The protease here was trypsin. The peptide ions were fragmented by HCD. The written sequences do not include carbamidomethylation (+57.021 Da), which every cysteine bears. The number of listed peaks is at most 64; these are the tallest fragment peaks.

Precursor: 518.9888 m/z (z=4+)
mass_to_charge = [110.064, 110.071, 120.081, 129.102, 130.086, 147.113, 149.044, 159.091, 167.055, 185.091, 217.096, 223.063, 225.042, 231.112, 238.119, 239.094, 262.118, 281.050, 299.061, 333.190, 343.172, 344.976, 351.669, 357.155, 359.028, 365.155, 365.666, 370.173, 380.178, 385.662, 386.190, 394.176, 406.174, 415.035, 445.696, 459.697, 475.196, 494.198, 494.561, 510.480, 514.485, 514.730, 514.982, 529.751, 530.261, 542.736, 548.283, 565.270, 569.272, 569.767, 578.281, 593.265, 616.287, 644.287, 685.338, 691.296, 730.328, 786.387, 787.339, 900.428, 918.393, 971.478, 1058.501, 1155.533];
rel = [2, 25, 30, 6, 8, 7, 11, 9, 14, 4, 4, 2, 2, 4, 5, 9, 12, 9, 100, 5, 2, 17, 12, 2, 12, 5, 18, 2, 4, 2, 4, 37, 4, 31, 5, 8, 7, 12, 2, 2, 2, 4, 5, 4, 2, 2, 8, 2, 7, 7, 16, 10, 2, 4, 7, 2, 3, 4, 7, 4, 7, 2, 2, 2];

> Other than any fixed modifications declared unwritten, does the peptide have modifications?
Affirmative: acetylation on the N-terminus.

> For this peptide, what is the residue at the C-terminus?
Lysine [K].

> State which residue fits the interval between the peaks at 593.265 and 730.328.
Subtraction gives 137.063, which matches the residue mass of histidine (H) (137.059).

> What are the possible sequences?
[+42.0106]-GQHEVHGMPSANTHNTWK
Match confidence: firm, 99%
Runners-up: none found

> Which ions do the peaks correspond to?
immonium H: 110.071
y1-H2O: 129.102
y1-NH3: 130.086
y1: 147.113
immonium W: 159.091
int PS: 185.091
b4-NH3(2+): 239.094
y2: 333.190
y5(2+): 343.172
b6-NH3(2+): 357.155
b3: 365.155
b6(2+): 365.666
int PSAN: 370.173
b7-NH3(2+): 385.662
b7(2+): 394.176
b8(2+): 459.697
b4: 494.198
precursor-H2O(4+): 514.485
precursor-NH3(4+): 514.730
precursor-NH3(4+) 13C: 514.982
y9(2+): 529.751
b10-H2O(2+): 542.736
y4: 548.283
a5: 565.270
y10-H2O(2+): 569.272
y10-NH3(2+): 569.767
y10(2+): 578.281
b5: 593.265
b12(2+): 644.287
y5: 685.338
b6: 730.328
y6: 786.387
b7: 787.339
y7: 900.428
b8: 918.393
y8: 971.478
y9: 1058.501
y10: 1155.533

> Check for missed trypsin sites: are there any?
None.

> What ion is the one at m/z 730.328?
For m/z 730.328, the assignment is b6: the first 6 residues (GQHEVH), charge 1+.